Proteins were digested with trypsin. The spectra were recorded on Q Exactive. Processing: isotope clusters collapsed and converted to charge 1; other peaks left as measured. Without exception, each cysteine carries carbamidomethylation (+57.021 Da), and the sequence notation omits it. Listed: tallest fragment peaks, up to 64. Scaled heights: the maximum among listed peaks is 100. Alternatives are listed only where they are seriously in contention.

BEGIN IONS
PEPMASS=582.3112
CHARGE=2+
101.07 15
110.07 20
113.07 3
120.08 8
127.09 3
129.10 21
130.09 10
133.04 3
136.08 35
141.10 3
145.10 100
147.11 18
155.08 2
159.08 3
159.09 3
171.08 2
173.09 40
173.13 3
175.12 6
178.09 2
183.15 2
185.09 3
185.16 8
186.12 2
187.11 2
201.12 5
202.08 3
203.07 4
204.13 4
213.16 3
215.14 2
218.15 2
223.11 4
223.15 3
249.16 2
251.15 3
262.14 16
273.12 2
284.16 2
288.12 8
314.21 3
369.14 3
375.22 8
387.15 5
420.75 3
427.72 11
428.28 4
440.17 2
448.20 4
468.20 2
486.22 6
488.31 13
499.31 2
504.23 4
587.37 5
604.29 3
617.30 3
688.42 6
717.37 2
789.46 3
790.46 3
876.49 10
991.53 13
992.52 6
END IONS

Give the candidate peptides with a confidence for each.
TADSTTVLIDK (very strong)

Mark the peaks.
147.11 [y1+ +K] | 262.14 [y2+ +D] | 375.22 [y3+ +I] | 488.31 [y4+ +L] | 587.37 [y5+ +V] | 688.42 [y6+ +T] | 789.46 [y7+ +T] | 876.49 [y8+ +S] | 991.53 [y9+ +D] | 173.09 [b2+ +TA] | 288.12 [b3+ +D] | 129.10 [y1-H2O+] | 130.09 [y1-NH3+] | 155.08 [b2-H2O+] | 145.10 [a2+] | 173.13 [internal TV-CO] | 185.16 [internal VL-CO] | 201.12 [internal TV] | 203.07 [internal DS] | 213.16 [internal VL] | 314.21 [internal TVL]

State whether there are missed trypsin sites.
Missed cleavages: none.

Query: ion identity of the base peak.
The peak at m/z 145.10 is a2+: the first 2 residues (TA), charge 1+, minus CO.